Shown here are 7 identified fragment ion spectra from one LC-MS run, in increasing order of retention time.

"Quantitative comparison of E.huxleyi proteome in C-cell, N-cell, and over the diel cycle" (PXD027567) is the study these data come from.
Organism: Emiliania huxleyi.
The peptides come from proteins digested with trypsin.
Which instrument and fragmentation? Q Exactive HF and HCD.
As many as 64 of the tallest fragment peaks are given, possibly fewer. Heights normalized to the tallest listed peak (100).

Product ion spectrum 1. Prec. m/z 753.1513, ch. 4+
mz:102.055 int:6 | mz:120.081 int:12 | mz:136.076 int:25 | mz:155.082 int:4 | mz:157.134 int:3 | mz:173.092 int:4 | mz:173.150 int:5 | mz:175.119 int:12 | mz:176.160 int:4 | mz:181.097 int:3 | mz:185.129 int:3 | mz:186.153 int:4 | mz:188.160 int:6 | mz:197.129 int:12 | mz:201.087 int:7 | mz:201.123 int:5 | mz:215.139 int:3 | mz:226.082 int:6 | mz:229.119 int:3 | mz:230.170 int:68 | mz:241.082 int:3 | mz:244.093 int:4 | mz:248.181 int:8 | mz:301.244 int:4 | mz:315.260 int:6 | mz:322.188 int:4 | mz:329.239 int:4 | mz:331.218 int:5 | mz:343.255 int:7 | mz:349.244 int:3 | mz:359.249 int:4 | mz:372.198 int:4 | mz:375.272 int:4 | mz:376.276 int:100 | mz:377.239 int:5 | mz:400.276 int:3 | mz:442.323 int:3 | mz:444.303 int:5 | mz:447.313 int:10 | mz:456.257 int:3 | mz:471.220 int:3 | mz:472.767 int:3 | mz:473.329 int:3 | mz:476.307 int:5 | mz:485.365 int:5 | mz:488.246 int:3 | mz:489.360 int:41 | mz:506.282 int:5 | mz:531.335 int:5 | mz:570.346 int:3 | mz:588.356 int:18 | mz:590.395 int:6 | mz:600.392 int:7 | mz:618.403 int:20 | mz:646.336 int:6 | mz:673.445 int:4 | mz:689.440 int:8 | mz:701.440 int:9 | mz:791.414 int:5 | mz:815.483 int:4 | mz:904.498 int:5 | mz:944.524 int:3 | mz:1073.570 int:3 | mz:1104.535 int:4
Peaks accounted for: 376.276: y1 +K[+229.1629] | 489.360: y2 +I | 618.403: y3 +E | 689.440: y4 +A | 331.218: b1 +[+229.1629]-T | 444.303: b2 +L | 531.335: b3 +S | 588.356: b4 +G | 701.440: b5 +I | 815.483: b6 +N | 944.524: b7 +E | 1073.570: b8 +E | 1104.535: b18++ | 359.249: y1-NH3 | 600.392: y3-H2O | 570.346: b4-H2O | 673.445: a5 | 155.082: internal AT-H2O | 157.134: internal LA-CO | 173.092: internal AT | 185.129: internal LA | 201.087: internal AE | 201.123: internal LS | 226.082: internal NE-H2O | 229.119: internal DL | 244.093: internal NE | 102.055: imm E | 136.076: imm Y | 230.170: whole tag
First choice: [+229.1629]-TLSGINEEYQATDRGDLDLAEIK[+229.1629], probability 0.99
Chemical formula: C124[13C]8H215N31[15N]2O46
Monoisotopic mass: 3008.5708 Da
Mass error: +1.8 ppm
Share of listed intensity explained: 68%
Protein's organism: Emiliania huxleyi
Measured neutral mass: 3008.576 Da

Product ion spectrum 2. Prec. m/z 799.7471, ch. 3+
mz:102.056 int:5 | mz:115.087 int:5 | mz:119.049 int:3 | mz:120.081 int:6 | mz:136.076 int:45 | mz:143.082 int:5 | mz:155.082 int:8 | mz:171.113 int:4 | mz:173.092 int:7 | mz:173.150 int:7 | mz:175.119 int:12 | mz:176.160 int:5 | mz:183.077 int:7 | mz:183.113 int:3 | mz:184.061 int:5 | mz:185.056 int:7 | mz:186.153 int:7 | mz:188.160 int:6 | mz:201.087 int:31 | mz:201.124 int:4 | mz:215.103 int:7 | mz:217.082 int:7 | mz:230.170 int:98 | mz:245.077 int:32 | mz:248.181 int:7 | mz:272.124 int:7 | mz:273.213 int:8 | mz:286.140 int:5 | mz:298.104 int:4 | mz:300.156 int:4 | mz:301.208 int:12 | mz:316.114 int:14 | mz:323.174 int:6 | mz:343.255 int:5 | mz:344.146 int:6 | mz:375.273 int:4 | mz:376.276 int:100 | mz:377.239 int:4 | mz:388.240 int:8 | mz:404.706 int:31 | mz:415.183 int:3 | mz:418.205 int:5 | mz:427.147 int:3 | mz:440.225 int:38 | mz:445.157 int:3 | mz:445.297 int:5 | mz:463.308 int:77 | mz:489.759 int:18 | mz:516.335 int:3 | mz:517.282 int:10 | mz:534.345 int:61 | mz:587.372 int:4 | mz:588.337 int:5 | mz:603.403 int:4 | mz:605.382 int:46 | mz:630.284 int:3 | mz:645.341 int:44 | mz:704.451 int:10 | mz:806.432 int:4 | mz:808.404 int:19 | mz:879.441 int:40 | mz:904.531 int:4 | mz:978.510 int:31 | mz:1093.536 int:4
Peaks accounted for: 376.276: y1 +K[+229.1629] | 463.308: y2 +S | 534.345: y3 +A | 605.382: y4 +A | 704.451: y5 +V | 904.531: y7 +AE | 388.240: b2 +[+229.1629]-SA | 517.282: b3 +E | 645.341: b4 +Q | 808.404: b5 +Y | 879.441: b6 +A | 978.510: b7 +V | 1093.536: b8 +D | 445.297: y2-H2O | 516.335: y3-H2O | 587.372: y4-H2O | 115.087: internal AA-CO | 143.082: internal AA | 171.113: internal AV | 173.092: internal AE-CO | 183.077: internal AE-H2O | 201.087: internal AE | 215.103: internal VD | 217.082: internal DE-CO | 245.077: internal DE | 272.124: internal AEA | 286.140: internal AVD | 298.104: internal DEA-H2O | 300.156: internal AEV | 316.114: internal DEA | 344.146: internal VDE | 415.183: internal AVDE | 445.157: internal DEAE | 102.056: imm E | 136.076: imm Y | 230.170: whole tag
First choice: [+229.1629]-SAEQYAVDEAEAAEVAASK[+229.1629], probability 0.98
Chemical formula: C97[13C]8H167N23[15N]2O38
Monoisotopic mass: 2396.2113 Da
Mass error: +3.4 ppm
Share of listed intensity explained: 77%
Protein's organism: Emiliania huxleyi
Measured neutral mass: 2396.219 Da

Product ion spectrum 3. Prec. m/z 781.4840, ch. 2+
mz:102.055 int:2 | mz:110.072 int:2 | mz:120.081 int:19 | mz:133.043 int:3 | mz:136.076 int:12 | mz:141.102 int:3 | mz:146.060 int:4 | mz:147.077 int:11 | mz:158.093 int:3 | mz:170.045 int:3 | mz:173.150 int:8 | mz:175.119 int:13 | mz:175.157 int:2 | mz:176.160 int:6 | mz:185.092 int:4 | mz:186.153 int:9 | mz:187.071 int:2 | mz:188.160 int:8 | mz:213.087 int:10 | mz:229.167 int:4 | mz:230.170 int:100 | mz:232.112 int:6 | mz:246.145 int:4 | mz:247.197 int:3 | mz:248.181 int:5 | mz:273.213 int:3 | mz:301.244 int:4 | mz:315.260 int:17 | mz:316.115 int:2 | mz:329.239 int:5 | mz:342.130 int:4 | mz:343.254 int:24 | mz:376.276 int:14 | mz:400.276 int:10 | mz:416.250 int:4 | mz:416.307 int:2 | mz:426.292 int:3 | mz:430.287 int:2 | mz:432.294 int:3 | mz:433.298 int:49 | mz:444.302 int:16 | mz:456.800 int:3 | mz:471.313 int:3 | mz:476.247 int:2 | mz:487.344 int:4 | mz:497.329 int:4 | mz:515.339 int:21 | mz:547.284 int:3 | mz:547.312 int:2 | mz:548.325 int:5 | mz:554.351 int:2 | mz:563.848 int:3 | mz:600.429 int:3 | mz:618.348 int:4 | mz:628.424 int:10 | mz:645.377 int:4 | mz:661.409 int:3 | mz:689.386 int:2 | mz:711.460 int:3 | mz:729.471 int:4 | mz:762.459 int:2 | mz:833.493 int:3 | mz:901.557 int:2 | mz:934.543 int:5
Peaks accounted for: 376.276: y1 +K[+229.1629] | 433.298: y2 +G | 548.325: y3 +D | 661.409: y4 +L | 762.459: y5 +T | 833.493: y6 +A | 934.543: y7 +T | 343.254: b1 +[+229.1629]-L | 444.302: b2 +T | 515.339: b3 +A | 628.424: b4 +L | 729.471: b5 +T | 901.557: b7 +AT | 426.292: b2-H2O | 497.329: b3-H2O | 711.460: b5-H2O | 315.260: a1 | 416.307: a2 | 487.344: a3 | 600.429: a4 | 230.170: whole tag
First choice: [+229.1629]-LTALTATLDGK[+229.1629], probability 0.99
Chemical formula: C64[13C]8H126N14[15N]2O21
Monoisotopic mass: 1560.9493 Da
Mass error: +2.7 ppm
Share of listed intensity explained: 58%
Measured neutral mass: 1560.953 Da

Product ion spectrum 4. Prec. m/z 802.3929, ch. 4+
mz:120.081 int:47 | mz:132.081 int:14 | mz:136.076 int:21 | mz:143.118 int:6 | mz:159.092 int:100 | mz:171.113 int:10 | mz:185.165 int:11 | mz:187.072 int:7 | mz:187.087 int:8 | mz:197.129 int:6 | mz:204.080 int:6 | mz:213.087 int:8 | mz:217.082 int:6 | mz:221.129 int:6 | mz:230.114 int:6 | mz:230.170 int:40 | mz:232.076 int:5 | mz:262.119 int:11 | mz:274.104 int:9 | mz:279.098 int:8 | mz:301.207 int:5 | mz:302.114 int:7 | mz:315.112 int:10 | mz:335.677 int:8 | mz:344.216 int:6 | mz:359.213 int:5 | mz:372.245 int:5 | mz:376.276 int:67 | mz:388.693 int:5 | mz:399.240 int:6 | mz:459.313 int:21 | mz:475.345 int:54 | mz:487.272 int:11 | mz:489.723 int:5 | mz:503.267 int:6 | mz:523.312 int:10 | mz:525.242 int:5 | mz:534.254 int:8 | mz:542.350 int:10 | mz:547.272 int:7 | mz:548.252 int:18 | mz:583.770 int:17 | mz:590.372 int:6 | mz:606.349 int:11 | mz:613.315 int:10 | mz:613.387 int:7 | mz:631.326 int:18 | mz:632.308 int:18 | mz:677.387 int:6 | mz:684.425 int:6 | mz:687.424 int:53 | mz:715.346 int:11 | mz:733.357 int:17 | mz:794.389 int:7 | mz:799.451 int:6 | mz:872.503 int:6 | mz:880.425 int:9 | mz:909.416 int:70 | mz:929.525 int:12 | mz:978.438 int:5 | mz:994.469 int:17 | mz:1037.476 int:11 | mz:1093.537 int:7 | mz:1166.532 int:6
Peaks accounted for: 376.276: y1 +K[+229.1629] | 523.312: y2 +M[+15.9949] | 335.677: y3++ +M[+15.9949] | 359.213: b1 +[+229.1629]-E | 503.267: b3 +SG | 632.308: b4 +E | 733.357: b5 +T | 880.425: b6 +F | 994.469: b7 +N | 1093.537: b8 +V | 459.313: y2-CH4SO | 606.349: y3-CH4SO | 677.387: y4-CH4SO | 715.346: b5-H2O | 274.104: internal SGE | 120.081: imm F | 230.170: whole tag
First choice: [+229.1629]-ESGETFNVC[+57.0215]ATQLSEGLAGVDAAM[+15.9949]M[+15.9949]K[+229.1629], probability 0.90
Chemical formula: C128[13C]8H222N32[15N]2O48S3
Monoisotopic mass: 3205.5347 Da
Mass error: +2.4 ppm
Share of listed intensity explained: 33%
Protein's organism: Emiliania huxleyi
Measured neutral mass: 3205.542 Da

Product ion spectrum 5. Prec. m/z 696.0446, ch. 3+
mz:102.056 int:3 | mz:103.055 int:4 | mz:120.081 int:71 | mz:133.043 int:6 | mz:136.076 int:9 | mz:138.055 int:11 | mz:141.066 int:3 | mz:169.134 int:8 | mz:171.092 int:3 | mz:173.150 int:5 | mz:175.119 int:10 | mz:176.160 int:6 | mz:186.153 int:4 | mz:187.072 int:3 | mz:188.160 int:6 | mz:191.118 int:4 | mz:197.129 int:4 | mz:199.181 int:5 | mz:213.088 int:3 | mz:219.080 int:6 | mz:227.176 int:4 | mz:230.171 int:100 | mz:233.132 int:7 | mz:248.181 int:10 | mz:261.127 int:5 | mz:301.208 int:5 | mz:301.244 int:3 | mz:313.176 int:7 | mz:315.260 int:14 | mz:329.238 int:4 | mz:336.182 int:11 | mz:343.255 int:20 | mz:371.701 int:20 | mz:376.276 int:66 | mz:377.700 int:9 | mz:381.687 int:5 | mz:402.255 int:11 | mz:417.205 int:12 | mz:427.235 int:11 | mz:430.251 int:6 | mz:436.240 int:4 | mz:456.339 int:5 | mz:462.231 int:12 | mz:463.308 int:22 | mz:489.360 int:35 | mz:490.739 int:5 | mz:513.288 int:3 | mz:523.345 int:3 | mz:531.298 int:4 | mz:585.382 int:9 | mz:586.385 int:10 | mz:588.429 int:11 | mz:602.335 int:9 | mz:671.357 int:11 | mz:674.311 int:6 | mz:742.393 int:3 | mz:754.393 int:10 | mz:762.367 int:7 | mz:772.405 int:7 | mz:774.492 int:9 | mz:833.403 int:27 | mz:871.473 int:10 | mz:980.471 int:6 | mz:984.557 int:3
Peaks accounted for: 376.276: y1 +K[+229.1629] | 489.360: y2 +L | 588.429: y3 +V | 774.492: y5 +GE | 742.393: y11++ | 301.208: b1 +[+229.1629]-A | 430.251: b2 +E | 531.298: b3 +T | 602.335: b4 +A | 762.367: b5 +C[+57.0215] | 833.403: b6 +A | 980.471: b7 +F | 513.288: b3-H2O | 402.255: a2 | 102.056: imm E | 120.081: imm F | 133.043: imm C(cam) | 230.171: whole tag
First choice: [+229.1629]-AETAC[+57.0215]AFAM[+15.9949]IGEVLK[+229.1629] selected as M+1, probability 0.90
Chemical formula: C86[13C]8H155N19[15N]2O27S2
Monoisotopic mass: 2084.1052 Da
Share of listed intensity explained: 52%
Measured neutral mass: 2085.112 Da (M+1 peak)

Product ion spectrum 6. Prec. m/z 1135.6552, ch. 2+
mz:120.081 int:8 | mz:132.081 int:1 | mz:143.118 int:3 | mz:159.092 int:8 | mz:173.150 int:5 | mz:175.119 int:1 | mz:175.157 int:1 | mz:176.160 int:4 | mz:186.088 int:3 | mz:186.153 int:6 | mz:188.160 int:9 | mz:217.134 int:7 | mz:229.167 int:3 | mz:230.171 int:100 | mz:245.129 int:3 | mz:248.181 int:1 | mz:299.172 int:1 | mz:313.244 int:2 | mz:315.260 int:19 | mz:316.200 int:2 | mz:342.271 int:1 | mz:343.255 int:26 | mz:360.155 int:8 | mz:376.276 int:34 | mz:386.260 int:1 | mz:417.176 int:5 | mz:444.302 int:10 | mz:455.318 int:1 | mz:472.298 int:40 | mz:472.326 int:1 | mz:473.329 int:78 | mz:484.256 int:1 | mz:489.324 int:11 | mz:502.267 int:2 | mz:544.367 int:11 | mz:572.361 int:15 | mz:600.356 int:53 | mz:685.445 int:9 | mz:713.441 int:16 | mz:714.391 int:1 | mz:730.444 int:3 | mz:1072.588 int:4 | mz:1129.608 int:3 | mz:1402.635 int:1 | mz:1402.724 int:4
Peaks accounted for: 376.276: y1 +K[+229.1629] | 473.329: y2 +P | 544.367: y3 +A | 730.444: y4 +W | 343.255: b1 +[+229.1629]-I | 472.298: b2 +E | 600.356: b3 +Q | 713.441: b4 +L | 1072.588: b7 +PFD | 1129.608: b8 +G | 455.318: y2-H2O | 315.260: a1 | 444.302: a2 | 572.361: a3 | 685.445: a4 | 186.088: internal QG | 217.134: internal PF-CO | 245.129: internal PF | 299.172: internal GIQ | 360.155: internal PFD | 417.176: internal PFDG | 120.081: imm F | 159.092: imm W | 230.171: whole tag
First choice: [+229.1629]-IEQLPFDGIQGLWAPK[+229.1629], probability 0.99
Chemical formula: C102[13C]8H170N22[15N]2O27
Monoisotopic mass: 2269.2876 Da
Mass error: +3.6 ppm
Share of listed intensity explained: 88%
Protein's organism: Emiliania huxleyi
Measured neutral mass: 2269.296 Da

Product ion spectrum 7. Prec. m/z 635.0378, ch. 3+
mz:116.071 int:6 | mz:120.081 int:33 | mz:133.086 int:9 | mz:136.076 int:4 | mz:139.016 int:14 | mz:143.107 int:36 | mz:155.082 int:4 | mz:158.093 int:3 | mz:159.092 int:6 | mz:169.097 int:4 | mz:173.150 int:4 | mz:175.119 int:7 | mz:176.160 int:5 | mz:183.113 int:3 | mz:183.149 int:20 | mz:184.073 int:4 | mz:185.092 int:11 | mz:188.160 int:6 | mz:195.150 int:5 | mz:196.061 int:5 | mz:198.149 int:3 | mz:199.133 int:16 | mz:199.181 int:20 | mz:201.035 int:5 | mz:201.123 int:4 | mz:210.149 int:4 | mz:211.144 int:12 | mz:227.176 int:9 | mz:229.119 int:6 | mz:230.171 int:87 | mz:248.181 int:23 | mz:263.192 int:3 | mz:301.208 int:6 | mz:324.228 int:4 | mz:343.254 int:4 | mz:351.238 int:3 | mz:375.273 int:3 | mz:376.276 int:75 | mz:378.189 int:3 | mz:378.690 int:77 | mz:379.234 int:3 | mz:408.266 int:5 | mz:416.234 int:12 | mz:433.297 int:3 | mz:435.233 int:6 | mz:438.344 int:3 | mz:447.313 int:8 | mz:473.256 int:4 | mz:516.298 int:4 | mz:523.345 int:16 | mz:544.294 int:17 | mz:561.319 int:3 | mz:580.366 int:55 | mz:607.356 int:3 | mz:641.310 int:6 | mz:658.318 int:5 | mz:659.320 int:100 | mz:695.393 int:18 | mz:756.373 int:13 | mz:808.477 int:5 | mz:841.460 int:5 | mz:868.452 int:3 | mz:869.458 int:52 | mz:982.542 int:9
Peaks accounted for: 376.276: y1 +K[+229.1629] | 523.345: y2 +F | 580.366: y3 +G | 695.393: y4 +D | 808.477: y5 +L | 301.208: b1 +[+229.1629]-A | 416.234: b2 +D | 473.256: b3 +G | 544.294: b4 +A | 659.320: b5 +D | 756.373: b6 +P | 869.458: b7 +L | 982.542: b8 +L | 641.310: b5-H2O | 516.298: a4 | 841.460: a7 | 183.149: internal PL-CO | 199.181: internal LL-CO | 201.123: internal LD-CO | 211.144: internal PL | 227.176: internal LL | 229.119: internal LD | 324.228: internal PLL | 120.081: imm F | 230.171: whole tag
First choice: [+229.1629]-ADGADPLLLLDGFK[+229.1629], probability 0.99
Chemical formula: C82[13C]8H145N17[15N]2O25
Monoisotopic mass: 1902.0868 Da
Mass error: +2.5 ppm
Share of listed intensity explained: 65%
Measured neutral mass: 1902.092 Da